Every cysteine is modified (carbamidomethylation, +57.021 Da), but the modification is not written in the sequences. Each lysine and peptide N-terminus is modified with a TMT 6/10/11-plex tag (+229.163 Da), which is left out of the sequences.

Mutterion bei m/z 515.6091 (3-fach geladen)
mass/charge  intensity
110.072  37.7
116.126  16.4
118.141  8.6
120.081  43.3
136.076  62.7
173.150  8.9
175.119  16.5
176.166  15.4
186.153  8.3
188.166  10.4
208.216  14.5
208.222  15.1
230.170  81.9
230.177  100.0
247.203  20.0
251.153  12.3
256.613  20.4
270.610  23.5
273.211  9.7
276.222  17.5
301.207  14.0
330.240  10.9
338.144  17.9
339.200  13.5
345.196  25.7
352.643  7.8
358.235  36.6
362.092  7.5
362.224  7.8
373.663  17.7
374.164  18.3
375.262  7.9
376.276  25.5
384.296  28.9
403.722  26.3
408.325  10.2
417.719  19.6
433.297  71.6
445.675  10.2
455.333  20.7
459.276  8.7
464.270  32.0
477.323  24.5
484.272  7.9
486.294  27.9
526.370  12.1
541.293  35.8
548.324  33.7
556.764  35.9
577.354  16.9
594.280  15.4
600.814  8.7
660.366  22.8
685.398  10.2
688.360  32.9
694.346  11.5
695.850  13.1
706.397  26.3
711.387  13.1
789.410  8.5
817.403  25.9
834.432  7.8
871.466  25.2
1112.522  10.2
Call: DRGFEYDGK - 99%
Mods: only the fixed ones | Calculated mass: 1543.8037 Da | Source protein: Neurolysin, mitochondrial (NLN, Q9BYT8) | Residues whose order the peaks leave open: G3-E5
Peak assignments:
ion	m/z
cleaved tag	230.170
y2	433.297
Imm-Y	136.076
Imm-F	120.081
b7++	556.764
b3-NH3	541.293
y3	548.324
b4-NH3	688.360
b5-NH3	817.403
b1	345.196
y1	376.276
b5++	417.719
y4	711.387
b2++	251.153
b7	1112.522
y8++	600.814
b2-NH3	484.272
b5	834.432

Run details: The sample was prepared from Homo sapiens. For digestion, trypsin was used. Measured on Q Exactive HF (HCD).